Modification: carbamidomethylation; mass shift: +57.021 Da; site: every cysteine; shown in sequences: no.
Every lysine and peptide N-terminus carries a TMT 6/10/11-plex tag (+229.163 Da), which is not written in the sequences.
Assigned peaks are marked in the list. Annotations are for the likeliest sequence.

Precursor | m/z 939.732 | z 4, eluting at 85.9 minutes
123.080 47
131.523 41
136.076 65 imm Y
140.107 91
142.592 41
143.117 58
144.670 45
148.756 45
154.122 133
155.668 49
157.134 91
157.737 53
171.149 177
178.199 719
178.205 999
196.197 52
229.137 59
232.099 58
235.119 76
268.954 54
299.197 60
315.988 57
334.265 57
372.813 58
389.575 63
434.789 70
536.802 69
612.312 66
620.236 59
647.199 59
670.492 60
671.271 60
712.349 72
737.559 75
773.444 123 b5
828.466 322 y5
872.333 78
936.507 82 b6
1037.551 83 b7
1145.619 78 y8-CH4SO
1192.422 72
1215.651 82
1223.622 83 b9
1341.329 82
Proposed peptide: AIIDMYTEGVADLEIMILYYPHM(+15.99)PPEEK
How sure: 45%
Also possible: AIIDMYTEGVADLEIM(+15.99)ILYYPHMPPEEK - 15%
Same sequence; the site is what is uncertain.

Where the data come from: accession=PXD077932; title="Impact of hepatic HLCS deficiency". Sample from Mus musculus. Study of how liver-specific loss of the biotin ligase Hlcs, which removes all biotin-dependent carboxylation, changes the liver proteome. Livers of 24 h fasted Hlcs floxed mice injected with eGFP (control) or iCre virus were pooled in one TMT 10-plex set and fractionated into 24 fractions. Digested with trypsin. MS/MS on Orbitrap Fusion Lumos, fragmentation by HCD.